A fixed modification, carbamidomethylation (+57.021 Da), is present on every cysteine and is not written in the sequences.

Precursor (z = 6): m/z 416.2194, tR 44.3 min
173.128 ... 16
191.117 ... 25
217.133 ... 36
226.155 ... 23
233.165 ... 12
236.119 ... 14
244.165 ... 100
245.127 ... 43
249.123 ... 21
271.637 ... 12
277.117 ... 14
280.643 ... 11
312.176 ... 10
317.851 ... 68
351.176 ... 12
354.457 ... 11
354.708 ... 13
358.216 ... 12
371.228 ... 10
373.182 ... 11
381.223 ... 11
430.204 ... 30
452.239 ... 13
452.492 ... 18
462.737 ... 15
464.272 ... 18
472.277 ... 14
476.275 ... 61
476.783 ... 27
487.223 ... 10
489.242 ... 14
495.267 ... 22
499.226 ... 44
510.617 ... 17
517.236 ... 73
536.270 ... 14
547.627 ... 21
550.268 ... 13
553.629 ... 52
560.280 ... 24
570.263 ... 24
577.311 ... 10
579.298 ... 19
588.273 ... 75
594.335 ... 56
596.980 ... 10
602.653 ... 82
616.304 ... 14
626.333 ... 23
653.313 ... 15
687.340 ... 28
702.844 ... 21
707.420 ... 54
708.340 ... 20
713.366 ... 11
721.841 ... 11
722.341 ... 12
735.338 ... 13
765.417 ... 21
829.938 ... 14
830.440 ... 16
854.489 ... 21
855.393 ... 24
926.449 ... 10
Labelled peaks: 244.165 -> y_2 | 602.653 -> y_15^3+ | 317.851 -> y_8^3+ | 476.275 -> y_8^2+ | 594.335 -> y_5 | 707.420 -> y_6 | 553.629 -> y_14^3+ | 245.127 -> int. PF | 217.133 -> int. PF-CO | 430.204 -> int. TRDG | 687.340 -> b_7 | 191.117 -> y_3^2+ | 626.333 -> y_16^3+ | 226.155 -> y_2-H2O | 495.267 -> y_4 | 702.844 -> b_13^2+ | 249.123 -> int. FE-CO | 765.417 -> y_13^2+ | 854.489 -> y_7 | 464.272 -> int. GLRH | 510.617 -> y_13^3+ | 173.128 -> a_2 | 830.440 -> y_14^2+ 13C | 472.277 -> y_12^3+ | 616.304 -> b_6 | 829.938 -> y_14^2+ | 277.117 -> int. FE | 351.176 -> int. VNH | 381.223 -> y_3 | 373.182 -> int. TRD | 577.311 -> y_5-NH3
Call: VTRDGSAFEDGLRHPFIVNHPK [99%]
PTMs: none
Monoisotopic mass: 2491.2720 Da
Precursor error: +0.3 ppm
Explained intensity: 60%
Bond coverage: 13 of 21

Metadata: organism=Homo sapiens. Sample details: strain: HEK-293T; material: cells. The protein sample was treated with trypsin for digestion. The fragmentation method was HCD, and the measurements were made on Q Exactive.